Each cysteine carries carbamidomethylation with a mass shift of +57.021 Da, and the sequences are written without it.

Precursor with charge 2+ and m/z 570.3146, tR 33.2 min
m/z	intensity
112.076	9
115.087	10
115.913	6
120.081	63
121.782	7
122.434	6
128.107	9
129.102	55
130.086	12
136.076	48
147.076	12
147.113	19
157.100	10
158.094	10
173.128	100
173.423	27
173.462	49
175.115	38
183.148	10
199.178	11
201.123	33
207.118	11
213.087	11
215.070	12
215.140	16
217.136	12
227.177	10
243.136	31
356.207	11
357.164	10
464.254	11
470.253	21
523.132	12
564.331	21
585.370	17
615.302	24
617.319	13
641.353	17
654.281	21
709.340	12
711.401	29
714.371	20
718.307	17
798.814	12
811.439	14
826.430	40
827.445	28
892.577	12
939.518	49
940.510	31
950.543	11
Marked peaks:
564.331,y4
711.401,y5 +F
356.207,y5++
826.430,y6 +D
939.518,y7 +L
470.253,y7++
201.123,b2 +SI
158.094,y1-NH3
173.128,a2
120.081,imm. F
Potential peptides:
1) SILDFFNKR - 0.95
PTMs: none | Molecular formula: C53H82N14O14 | Precursor mass error: +1.0 ppm | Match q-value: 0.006 | From protein: DNA replication and repair protein RecF (recF, D5RE76) | Protein positions: 327-335 | Taxon: Fusobacterium nucleatum

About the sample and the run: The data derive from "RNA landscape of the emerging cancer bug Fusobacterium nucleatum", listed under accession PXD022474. The sample was sourced from Fusobacterium nucleatum subsp. nucleatum ATCC 23726. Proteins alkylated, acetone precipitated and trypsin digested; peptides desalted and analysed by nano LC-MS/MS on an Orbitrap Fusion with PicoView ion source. Recorded for this sample: strain: ATCC 23726. Cleaved with trypsin. Acquisition details: instrument Orbitrap Fusion, fragmentation HCD.